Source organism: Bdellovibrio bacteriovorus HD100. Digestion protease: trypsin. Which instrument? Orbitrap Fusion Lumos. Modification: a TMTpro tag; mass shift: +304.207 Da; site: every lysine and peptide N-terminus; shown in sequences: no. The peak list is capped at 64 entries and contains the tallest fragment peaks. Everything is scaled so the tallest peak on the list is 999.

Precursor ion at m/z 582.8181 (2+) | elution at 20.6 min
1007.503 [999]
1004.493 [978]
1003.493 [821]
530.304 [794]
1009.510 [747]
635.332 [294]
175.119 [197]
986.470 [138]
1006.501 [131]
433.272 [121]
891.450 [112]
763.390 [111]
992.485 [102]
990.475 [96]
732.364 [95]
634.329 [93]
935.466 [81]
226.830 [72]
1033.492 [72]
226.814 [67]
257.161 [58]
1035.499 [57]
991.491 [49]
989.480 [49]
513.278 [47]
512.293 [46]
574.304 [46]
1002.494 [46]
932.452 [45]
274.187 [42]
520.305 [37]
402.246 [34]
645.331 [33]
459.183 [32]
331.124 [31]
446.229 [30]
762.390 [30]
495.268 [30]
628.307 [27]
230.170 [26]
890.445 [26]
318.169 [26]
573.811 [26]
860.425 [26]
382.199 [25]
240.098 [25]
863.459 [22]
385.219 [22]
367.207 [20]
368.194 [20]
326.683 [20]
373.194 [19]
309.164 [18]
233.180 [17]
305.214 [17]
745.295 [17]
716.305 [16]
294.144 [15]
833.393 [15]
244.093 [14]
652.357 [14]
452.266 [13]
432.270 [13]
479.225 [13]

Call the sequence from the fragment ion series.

Precursor m/z 582.8181, charge 2+, neutral mass 1163.622 Da.

y ions: C-terminus first, starting mass water plus a proton (19.018):
y1 175.119: +156.101 = R
y2 274.187: +99.068 = V
y3 402.246: +128.059 = Q
y4 530.304: +128.058 = Q
y5 645.331: +115.027 = D
y6 732.364: +87.033 = S
From the last y ion up to MH+: 432.26 = Q with the terminal +304.21

We read the b series from the N-terminus, starting from a proton (1.007):
b1 433.272: +432.265 = Q with the terminal +304.21
b2 520.305: +87.033 = S
b3 635.332: +115.027 = D
b4 763.390: +128.058 = Q
b5 891.450: +128.060 = Q
Beyond the last b ion, up to the whole peptide (MH+, less water): 255.17 = possibly R + V (order not shown)

The matching sequence is QSDQQVR, which has a calculated mass of 1163.622 Da.

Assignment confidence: confident, 99%
Fragment matches: 530.304 y4, 635.332 b3, 175.119 y1, 433.272 b1, 891.450 b5, 763.390 b4, 732.364 y6, 257.161 y2-NH3, 513.278 y4-NH3, 512.293 y4-H2O, 574.304 prec-NH3(2+), 274.187 y2, 520.305 b2, 402.246 y3, 645.331 y5, 459.183 internal SDQQ, 331.124 internal SDQ, 628.307 y5-NH3, 573.811 prec-H2O(2+), 863.459 a5, 385.219 y3-NH3, 305.214 cleaved tag